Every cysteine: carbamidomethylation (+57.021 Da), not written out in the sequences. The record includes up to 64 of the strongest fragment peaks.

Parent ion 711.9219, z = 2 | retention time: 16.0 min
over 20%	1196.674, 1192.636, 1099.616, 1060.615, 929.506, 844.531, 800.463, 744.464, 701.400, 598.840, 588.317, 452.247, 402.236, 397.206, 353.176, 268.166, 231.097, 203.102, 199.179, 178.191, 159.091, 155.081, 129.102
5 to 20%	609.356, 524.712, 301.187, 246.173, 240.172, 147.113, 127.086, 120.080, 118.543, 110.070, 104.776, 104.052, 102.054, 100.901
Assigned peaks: 102.054 = imm E; 127.086 = int. PG-CO; 129.102 = y1-H2O; 147.113 = y1; 155.081 = int. PG; 159.091 = imm W; 199.179 = a2; 268.166 = int. LPG; 301.187 = y3; 397.206 = int. PGIE; 402.236 = y4; 588.317 = y5; 598.840 = y11^2; 701.400 = y6; 800.463 = y7; 929.506 = y8; 1099.616 = y10; 1196.674 = y11
Sequence: LLPGIEVLWTGPK [0.99]
Elemental formula: C69H111N15O17
Error: +0.7 ppm
Matched intensity: 61%
Bond coverage: 9 of 12
Order not shown by the fragments: G4-I5, G11-P12

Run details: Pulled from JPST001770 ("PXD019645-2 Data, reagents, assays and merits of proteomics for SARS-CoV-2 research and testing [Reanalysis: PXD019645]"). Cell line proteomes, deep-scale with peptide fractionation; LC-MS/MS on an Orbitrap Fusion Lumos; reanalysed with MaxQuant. The peptides come from proteins digested with trypsin. The peptides were measured on Orbitrap Fusion Lumos.